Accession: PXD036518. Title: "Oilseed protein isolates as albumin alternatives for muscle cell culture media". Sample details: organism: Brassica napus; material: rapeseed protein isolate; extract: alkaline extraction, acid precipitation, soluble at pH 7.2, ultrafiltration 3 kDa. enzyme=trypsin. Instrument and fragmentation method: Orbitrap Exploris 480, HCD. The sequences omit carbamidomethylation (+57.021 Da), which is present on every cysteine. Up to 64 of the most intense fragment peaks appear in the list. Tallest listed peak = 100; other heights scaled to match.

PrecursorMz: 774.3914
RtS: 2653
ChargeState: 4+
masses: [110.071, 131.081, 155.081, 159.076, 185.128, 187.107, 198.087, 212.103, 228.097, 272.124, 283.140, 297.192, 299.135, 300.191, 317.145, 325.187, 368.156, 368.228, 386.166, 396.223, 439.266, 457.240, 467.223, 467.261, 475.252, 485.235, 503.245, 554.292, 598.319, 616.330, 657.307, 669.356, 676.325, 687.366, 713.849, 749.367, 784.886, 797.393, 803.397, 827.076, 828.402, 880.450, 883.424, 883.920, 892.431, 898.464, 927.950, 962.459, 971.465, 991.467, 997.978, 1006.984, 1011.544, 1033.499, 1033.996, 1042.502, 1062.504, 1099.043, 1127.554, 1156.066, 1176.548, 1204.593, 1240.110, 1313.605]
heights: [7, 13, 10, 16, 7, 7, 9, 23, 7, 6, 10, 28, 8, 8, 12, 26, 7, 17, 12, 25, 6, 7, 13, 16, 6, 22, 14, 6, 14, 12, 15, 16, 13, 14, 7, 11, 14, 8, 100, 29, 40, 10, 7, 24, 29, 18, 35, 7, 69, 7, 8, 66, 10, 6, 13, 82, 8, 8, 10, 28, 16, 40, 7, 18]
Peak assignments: y24^3 at 803.397, y20^2 at 1042.502, y18^2 at 971.465, y19^2 at 1006.984, y24^2 at 1204.593, y15^2 at 828.402, y17^2 at 927.950, y25^3 at 827.076, y16^2 at 892.431, y23^2 at 1156.066, PGGI internal at 325.187, PGGIA internal at 396.223, y16-NH3^2 at 883.920, PGG internal at 212.103, b6-H2O at 485.235, y11 at 1313.605, b11 at 898.464, b2 at 159.076, y10 at 1176.548, b8-H2O at 669.356, PGGIAA internal at 467.261, y11^2 at 657.307, y14^2 at 784.886, b7-H2O at 598.319, b8 at 687.366, b6 at 503.245, a2 at 131.081, y20-NH3^2 at 1033.996, y5 at 676.325, b7 at 616.330, b4 at 317.145, b5-H2O at 386.166, y13^2 at 749.367, PG internal at 155.081, y22^2 at 1127.554, b12 at 1011.544, APGG internal at 283.140, b11-H2O at 880.450, b3-H2O at 198.087, SVI internal at 300.191, y21^2 at 1099.043, y19-H2O^2 at 997.978, y9 at 1062.504, b4-H2O at 299.135, y18-H2O^2 at 962.459, H immonium at 110.071, y8 at 991.467, SV internal at 187.107, y16-H2O^2 at 883.424, y25^2 at 1240.110, IA internal at 185.128, y12^2 at 713.849, a6 at 475.252, y20-H2O^2 at 1033.499
Match: ASGTSVIAPGGIAASAQSAAIHNATVDRDEEK
Certainty: almost certain, 99%
Could also be: none
Mods: none
Chemical formula: C128H212N40O49
Monoisotopic mass: 3093.5327 Da
Matched intensity: 91%
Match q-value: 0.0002
Neutral mass: 3093.536 Da
Residues the ladder does not order: A1-S2, G3-T4, S5-V6, T25-D27, R28-K32